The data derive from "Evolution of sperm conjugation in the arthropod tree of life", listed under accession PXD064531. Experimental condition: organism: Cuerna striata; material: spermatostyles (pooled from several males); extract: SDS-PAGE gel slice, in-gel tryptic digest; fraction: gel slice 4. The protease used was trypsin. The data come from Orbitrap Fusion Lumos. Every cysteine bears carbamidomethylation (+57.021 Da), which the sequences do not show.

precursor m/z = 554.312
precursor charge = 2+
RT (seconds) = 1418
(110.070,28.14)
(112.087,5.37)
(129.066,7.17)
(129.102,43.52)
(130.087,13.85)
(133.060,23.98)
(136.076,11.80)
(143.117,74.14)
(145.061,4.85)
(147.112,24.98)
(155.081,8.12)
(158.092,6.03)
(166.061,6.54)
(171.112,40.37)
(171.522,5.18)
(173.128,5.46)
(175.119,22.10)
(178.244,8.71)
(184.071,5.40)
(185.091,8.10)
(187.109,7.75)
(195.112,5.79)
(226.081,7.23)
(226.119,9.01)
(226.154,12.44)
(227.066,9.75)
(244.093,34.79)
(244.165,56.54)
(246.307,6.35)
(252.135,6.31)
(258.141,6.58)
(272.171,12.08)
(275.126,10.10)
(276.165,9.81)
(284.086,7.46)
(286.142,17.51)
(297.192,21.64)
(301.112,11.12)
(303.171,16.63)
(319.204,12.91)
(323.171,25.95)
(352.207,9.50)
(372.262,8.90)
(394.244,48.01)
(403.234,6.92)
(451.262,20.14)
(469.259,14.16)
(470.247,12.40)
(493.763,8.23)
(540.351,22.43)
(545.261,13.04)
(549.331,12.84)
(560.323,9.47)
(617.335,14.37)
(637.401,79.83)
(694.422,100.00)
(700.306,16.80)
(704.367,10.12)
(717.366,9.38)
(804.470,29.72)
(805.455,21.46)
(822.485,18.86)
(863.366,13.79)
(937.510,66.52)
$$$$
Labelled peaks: 147.112 is y1, 244.165 is y2, 372.262 is y3, 540.351 is y5, 637.401 is y6, 319.204 is y6(2+), 694.422 is y7, 822.485 is y8, 937.510 is y9, 469.259 is y9(2+), 171.112 is b2, 286.142 is b3, 129.102 is y1-H2O, 130.087 is y1-NH3, 226.154 is y2-H2O, 805.455 is y8-NH3, 403.234 is y8-NH3(2+), 143.117 is a2, 258.141 is a3, 155.081 is internal GP, 195.112 is internal PP, 244.093 is internal DQ, 252.135 is internal GPP, 297.192 is internal PAK, 301.112 is internal DQG, 323.171 is internal GPPA, 394.244 is internal PPAK
Sequence: AVDQGPPAKPK
Confidence: firm
Runners-up: nothing close
Modified residues: none; Elemental formula: C49H82N14O15; Calculated monoisotopic mass: 1106.6084 Da; Precursor neutral mass: 1106.609 Da; Stretches of unproven order: A1-V2, P7-A8